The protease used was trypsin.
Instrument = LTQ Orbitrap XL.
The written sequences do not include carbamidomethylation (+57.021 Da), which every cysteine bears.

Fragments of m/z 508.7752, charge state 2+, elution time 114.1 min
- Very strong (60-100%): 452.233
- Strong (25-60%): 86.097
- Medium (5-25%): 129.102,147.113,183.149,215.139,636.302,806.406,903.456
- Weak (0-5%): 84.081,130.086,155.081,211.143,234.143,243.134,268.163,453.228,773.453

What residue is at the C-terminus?
Lysine, K.

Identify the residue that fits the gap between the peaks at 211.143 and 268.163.
Gap: 57.020 | Match: glycine (G) | Residue mass: 57.021

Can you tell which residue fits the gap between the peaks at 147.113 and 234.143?
The peaks are 87.030 apart, matching serine (S) with residue mass 87.032.

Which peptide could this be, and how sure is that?
LPGICELSK
Conf.: very strong
Other possibilities: none

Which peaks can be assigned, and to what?
147.113 is y(1); 234.143 is y(2); 636.302 is y(5); 806.406 is y(7); 903.456 is y(8); 452.233 is y(8)^2; 211.143 is b(2); 268.163 is b(3); 129.102 is y(1)-18; 130.086 is y(1)-17; 183.149 is a(2); 155.081 is int PG; 215.139 is int EL-28; 243.134 is int EL; 84.081 is K-17 immonium; 86.097 is L/I immonium

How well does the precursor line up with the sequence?
The theoretical m/z is 508.7759, which gives an error of -1.3 ppm.

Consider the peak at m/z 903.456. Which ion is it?
m/z 903.456 = y(8); the last 8 residues (PGICELSK), charge 1+.

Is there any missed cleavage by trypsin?
Zero.

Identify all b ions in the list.
b2 and b3.